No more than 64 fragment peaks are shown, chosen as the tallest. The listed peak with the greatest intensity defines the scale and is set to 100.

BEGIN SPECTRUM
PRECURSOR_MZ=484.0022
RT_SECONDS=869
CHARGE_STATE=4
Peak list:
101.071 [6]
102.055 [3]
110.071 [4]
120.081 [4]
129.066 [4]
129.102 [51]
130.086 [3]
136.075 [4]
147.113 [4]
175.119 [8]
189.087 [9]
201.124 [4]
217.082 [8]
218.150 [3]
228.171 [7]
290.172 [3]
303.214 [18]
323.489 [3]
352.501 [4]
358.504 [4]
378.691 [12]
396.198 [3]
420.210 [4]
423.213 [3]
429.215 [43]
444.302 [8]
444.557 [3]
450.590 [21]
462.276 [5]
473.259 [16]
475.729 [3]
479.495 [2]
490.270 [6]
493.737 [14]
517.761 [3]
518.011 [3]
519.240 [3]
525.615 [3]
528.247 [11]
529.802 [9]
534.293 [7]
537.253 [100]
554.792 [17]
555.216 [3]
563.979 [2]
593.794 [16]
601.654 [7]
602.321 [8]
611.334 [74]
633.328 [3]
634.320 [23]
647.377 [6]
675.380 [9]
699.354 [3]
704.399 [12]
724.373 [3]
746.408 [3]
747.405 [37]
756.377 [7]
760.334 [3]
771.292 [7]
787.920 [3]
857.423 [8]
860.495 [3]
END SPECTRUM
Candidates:
* [+43.0058]-GLKYELISETGGSHDKR (99%)
Modified residues: carbamylation on the N-terminus
Formula: C82H133N25O29
Calculated monoisotopic mass: 1931.9701 Da
Matched intensity: 51%
Residues the ladder does not order: G1-E5, G12-D15
Assigned peaks:
| m/z | ion |
|---|---|
| 537.253 | y10²⁺ |
| 429.215 | y8²⁺ |
| 747.405 | b6 |
| 634.320 | b5 |
| 303.214 | y2 |
| 593.794 | y11²⁺ |
| 493.737 | y9²⁺ |
| 378.691 | y7²⁺ |
| 528.247 | y10-H2O²⁺ |
| 189.087 | internal SE-CO |
| 217.082 | internal SE |
| 857.423 | y8 |
| 175.119 | y1 |
| 534.293 | internal LKYE |
| 756.377 | y7 |
| 420.210 | y8-H2O²⁺ |
| 110.071 | H immonium |
| 201.124 | internal IS |
| 358.504 | y10³⁺ |
| 136.075 | Y immonium |
| 102.055 | E immonium |
| 396.198 | y11³⁺ |
| 699.354 | y6 |
| 860.495 | b7 |
| 479.495 | p-H2O⁴⁺ |

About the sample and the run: Organism(s): Homo sapiens. Experimental condition: clinical group: histologically normal; time: fetal; material: ovary; extract: basic reversed-phase peptide fractionation; method: basic reversed-phase fractionation, LTQ Orbitrap Velos; fraction: 06. Enzyme used for proteolysis: trypsin. These are HCD spectra.